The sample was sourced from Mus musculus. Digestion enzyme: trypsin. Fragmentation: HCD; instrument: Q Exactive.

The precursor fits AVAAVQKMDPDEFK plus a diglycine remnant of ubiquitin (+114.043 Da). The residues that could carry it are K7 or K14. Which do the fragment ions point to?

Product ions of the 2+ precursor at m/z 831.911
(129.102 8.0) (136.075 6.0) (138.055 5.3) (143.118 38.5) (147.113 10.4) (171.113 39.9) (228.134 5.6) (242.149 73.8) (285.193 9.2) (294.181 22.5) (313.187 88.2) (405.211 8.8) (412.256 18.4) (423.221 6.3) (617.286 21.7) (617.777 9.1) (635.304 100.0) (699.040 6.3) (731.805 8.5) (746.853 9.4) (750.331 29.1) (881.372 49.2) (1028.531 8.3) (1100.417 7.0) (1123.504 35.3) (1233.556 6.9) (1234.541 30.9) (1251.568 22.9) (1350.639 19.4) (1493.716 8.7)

AVAAVQK(+114.04)MDPDEFK, modified at K7. Take y5 at 635.304, y6 at 750.331 and y7 at 881.372: this evidence fits K7 and not K14.

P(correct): 99%
Matched peaks: y1-H2O at 129.102; a2 at 143.118; y1 at 147.113; b2 at 171.113; int VQ at 228.134; b3 at 242.149; a4 at 285.193; y2 at 294.181; b4 at 313.187; y3-H2O at 405.211; b5 at 412.256; y3 at 423.221; y5-H2O at 617.286; y9-NH3++ at 617.777; y5 at 635.304; y12++ at 746.853; y6 at 750.331; y7 at 881.372; b9 at 1028.531; y8 at 1123.504; y9-H2O at 1233.556; y9-NH3 at 1234.541; y9 at 1251.568; y10 at 1350.639